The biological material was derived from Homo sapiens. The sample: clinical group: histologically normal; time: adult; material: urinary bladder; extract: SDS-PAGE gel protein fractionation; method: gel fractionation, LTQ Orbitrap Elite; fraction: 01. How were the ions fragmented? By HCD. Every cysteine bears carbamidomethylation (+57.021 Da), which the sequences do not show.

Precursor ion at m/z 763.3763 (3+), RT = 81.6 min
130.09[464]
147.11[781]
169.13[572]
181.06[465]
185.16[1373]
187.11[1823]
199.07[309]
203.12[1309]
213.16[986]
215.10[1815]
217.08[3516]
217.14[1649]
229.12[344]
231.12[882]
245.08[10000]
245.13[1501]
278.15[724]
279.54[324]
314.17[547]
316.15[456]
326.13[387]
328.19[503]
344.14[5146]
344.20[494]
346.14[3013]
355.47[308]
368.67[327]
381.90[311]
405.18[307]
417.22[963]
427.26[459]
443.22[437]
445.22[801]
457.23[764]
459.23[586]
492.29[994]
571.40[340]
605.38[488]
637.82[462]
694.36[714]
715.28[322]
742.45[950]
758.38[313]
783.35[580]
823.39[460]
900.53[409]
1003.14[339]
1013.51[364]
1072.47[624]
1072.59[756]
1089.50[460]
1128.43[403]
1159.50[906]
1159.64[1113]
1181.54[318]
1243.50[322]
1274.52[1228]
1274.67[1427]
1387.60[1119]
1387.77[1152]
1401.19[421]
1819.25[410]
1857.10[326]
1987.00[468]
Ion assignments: y1+ +K = 147.11 | y2+ +M = 278.15 | y4+ +TL = 492.29 | y5+ +L = 605.38 | y12++ = 637.82 | y13++ +L = 694.36 | b2+ +DE = 245.08 | b3+ +V = 344.14 | b4+ +I = 457.23 | y1-NH3+ = 130.09 | y19-H2O++ = 1013.51 | b3-H2O+ = 326.13 | a2+ = 217.08 | a3+ = 316.15 | internal VDV = 314.17 | internal DVL = 328.19 | internal VIM = 344.20 | internal VDVL = 427.26 | internal DVLD = 443.22 | internal MVDV = 445.22 | internal IMVD = 459.23
Peptide call: DEVIMVDVLDSGDSAHLTLMK
Match confidence: highly likely
Modified residues: none; Molecular formula: C97H162N24O35S2; Monoisotopic mass: 2287.1076 Da; Error: -0.2 ppm; Matched intensity: 46%; Bond coverage: 9 of 20; Protein match: Glycogenin-1 (GYG1, P46976); Neutral mass: 2287.107 Da